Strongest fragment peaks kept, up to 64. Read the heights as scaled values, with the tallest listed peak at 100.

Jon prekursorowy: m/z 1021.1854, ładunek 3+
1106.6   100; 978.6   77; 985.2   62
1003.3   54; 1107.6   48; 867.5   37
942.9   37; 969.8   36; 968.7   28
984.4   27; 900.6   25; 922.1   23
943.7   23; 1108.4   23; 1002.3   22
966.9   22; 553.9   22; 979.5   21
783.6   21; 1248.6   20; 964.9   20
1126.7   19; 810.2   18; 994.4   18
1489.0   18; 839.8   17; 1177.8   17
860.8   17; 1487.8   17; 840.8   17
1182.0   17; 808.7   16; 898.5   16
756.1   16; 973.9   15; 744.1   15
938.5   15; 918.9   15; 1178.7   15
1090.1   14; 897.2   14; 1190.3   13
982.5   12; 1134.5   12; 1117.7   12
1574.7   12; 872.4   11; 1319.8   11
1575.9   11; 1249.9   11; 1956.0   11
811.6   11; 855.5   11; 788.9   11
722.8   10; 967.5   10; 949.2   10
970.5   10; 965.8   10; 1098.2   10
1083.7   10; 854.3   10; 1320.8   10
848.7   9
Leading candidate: KSM(ox)DDLITNVGAGGGAAPAAAAPAAGGAPAAGAAPK
Probability correct: 0.90
Competing matches: none in contention
PTMs: oxidation on M3
Chemical formula: C129H213N39O45S
Theoretical neutral mass: 3060.5298 Da
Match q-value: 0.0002
From protein: Large ribosomal subunit protein P1 (P29763)
Position in protein: 53-88
Observed mass: 3060.534 Da
Order not shown by the fragments: K1-V10, G11-A17, P18-A19, P23-A24, G27-K36
Fragment matches: y14 at 1106.6, b22^2 at 978.6, y14 isotope at 1107.6, y11 at 867.5, b21^2 at 942.9, b22-H2O^2 at 969.8, y14^2 at 553.9, y16 at 1248.6, y26^2 at 964.9, b26^2 at 1126.7, y10 at 810.2, y15 at 1177.8, y19 at 1487.8, b20-H2O^2 at 898.5, y12 at 938.5, b26-H2O^2 at 1117.7, b17 at 1574.7, y23^2 or b19^2 at 872.4, y17 at 1319.8, b17 isotope at 1575.9, b22 at 1956.0, b25^2 at 1098.2, y17 isotope at 1320.8

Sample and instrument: This sample is of Chlamydomonas reinhardtii origin. Experimental condition: run type: fraction series; strain: UTEX 2337 (cell wall-less); material: whole cells; extract: nuclear extract (CelLytic PN kit); method: size exclusion fractionation (BioSep-SEC-s4000), Orbitrap Fusion; fraction: 14. The proteins were cleaved with trypsin. Fragments were measured at unit resolution, so match them within 0.5 m/z.